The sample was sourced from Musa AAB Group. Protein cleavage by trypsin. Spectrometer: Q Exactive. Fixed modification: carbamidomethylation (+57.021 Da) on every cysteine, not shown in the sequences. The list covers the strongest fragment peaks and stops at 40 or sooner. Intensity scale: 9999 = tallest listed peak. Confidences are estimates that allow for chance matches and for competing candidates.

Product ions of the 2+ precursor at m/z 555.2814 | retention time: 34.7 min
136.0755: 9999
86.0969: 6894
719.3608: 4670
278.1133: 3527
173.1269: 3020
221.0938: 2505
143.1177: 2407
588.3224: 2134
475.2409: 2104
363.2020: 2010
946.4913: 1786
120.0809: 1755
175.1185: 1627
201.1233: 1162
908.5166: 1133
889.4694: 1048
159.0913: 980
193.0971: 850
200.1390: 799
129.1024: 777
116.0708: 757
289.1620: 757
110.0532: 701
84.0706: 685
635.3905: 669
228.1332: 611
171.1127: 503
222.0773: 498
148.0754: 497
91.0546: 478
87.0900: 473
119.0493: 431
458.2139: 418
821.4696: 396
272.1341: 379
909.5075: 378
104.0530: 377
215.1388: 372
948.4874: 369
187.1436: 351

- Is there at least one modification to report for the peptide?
  None.

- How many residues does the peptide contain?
  9 residues long.

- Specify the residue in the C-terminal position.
  Residue: arginine (R).

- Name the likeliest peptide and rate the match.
  YGGIMLWNR
How sure: 99%
Alternatives: none close

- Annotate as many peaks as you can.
  175.1185 is y1 +R, 289.1620 is y2 +N, 475.2409 is y3 +W, 588.3224 is y4 +L, 719.3608 is y5 +M, 889.4694 is y7 +GI, 946.4913 is y8 +G, 221.0938 is b2 +YG, 278.1133 is b3 +G, 272.1341 is y2-NH3, 458.2139 is y3-NH3, 193.0971 is a2, 143.1177 is internal-GI-CO, 171.1127 is internal-GI, 228.1332 is internal-GGI, 86.0969 is L/I immonium, 104.0530 is M immonium, 136.0755 is Y immonium, 159.0913 is W immonium

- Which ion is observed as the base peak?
  The peak at m/z 136.0755 is assigned to Y immonium, which represents the immonium ion of tyrosine.

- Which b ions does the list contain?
  b2 and b3.